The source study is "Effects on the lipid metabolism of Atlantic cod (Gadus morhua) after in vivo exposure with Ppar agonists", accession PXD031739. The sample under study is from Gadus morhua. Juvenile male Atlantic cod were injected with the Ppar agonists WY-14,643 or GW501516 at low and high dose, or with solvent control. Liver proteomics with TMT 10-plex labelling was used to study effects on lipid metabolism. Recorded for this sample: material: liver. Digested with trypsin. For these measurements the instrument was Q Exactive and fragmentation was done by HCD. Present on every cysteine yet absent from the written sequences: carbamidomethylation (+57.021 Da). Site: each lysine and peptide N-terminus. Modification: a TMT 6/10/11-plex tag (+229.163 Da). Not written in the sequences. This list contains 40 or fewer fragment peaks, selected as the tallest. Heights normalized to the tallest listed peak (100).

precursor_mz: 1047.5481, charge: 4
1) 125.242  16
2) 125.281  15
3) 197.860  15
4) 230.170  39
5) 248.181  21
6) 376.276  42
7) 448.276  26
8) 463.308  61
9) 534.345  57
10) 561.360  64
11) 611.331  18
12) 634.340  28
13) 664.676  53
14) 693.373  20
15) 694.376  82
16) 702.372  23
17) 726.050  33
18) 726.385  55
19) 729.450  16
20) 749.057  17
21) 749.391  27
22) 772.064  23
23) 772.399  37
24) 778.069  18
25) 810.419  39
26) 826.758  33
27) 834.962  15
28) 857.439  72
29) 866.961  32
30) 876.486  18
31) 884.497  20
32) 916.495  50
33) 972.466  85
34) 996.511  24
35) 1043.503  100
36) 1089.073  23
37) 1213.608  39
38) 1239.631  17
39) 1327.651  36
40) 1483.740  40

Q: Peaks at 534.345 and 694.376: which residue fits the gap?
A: Gap 160.031: cysteine (C) with carbamidomethylation, residue mass 160.031.

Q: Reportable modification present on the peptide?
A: Yes, the peptide has oxidation on M6.

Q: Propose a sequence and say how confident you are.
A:
- AFLPAM[Oxidation]IANNHGHLVCIASSAGLIGVNGLADYCASK (prob. 99%)

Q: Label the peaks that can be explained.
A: 376.276 [y1] | 463.308 [y2] | 534.345 [y3] | 694.376 [y4] | 857.439 [y5] | 972.466 [y6] | 1043.503 [y7] | 1213.608 [y9] | 1327.651 [y10] | 1483.740 [y12] | 448.276 [b2] | 561.360 [b3] | 729.450 [b5] | 876.486 [b6] | 810.419 [b13^2+] | 866.961 [b14^2+] | 916.495 [b15^2+] | 611.331 [b15^3+] | 996.511 [b16^2+] | 664.676 [b16^3+] | 702.372 [b17^3+] | 726.050 [b18^3+] | 1239.631 [b22^2+] | 826.758 [b22^3+] | 230.170 [cleaved tag] | 726.385 [b18^3+ isotope]

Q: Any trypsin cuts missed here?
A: No site was missed.

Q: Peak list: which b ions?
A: b2, b3, b5, b6, b13, b14, b15, b16, b17, b18 and b22.